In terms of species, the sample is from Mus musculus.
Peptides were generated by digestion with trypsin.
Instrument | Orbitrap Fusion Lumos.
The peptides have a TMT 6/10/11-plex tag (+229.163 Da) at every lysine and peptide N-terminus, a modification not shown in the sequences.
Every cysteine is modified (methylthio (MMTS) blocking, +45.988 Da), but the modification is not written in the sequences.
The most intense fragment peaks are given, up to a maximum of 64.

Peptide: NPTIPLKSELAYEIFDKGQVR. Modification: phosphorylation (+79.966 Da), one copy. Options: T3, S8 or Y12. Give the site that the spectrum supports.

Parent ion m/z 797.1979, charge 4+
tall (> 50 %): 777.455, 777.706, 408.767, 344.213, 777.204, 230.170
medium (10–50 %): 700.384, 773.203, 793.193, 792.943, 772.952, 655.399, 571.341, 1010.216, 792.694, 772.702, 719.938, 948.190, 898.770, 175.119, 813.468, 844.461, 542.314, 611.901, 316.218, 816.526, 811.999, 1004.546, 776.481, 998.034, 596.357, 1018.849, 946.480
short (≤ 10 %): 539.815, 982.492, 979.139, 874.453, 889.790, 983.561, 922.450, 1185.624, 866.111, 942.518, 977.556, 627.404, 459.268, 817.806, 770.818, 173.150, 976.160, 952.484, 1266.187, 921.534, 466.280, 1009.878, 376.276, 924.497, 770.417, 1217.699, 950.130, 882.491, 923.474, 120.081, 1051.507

NPTIPLKSELAY(+79.97)EIFDKGQVR, modified at Y12. The signal assigned to b9++ at 719.938, b10++ at 776.481 and b11++ at 811.999 is compatible with Y12 and not with S8. There is a fit between b4 at 655.399, b9++ at 719.938 and y17+++ at 844.461 and Y12, and none between b4 at 655.399, b9++ at 719.938 and y17+++ at 844.461 and T3.

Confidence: 99%
Assigned peaks: y5++ 408.767, b1 344.213, intact tag 230.170, p-H3PO4++++ iso2 773.203, p-NH3++++ iso1 793.193, p-NH3++++ 792.943, p-H3PO4++++ iso1 772.952, b4 655.399, p-H2O++++ 792.694, p-H3PO4++++ 772.702, b9++ 719.938, y20+++ 948.190, y1 175.119, y17+++ 844.461, b3 542.314, b7++ 611.901, a1 316.218, y5 816.526, b11++ 811.999, b20+++ 1004.546, b10++ 776.481, b13++ 998.034, y8++ 596.357, y7++ 539.815, y14++ 982.492, y12++ 874.453, b16++ 1185.624, a4 627.404, y4 459.268, y17++ 1266.187, y6++ 466.280, F immonium 120.081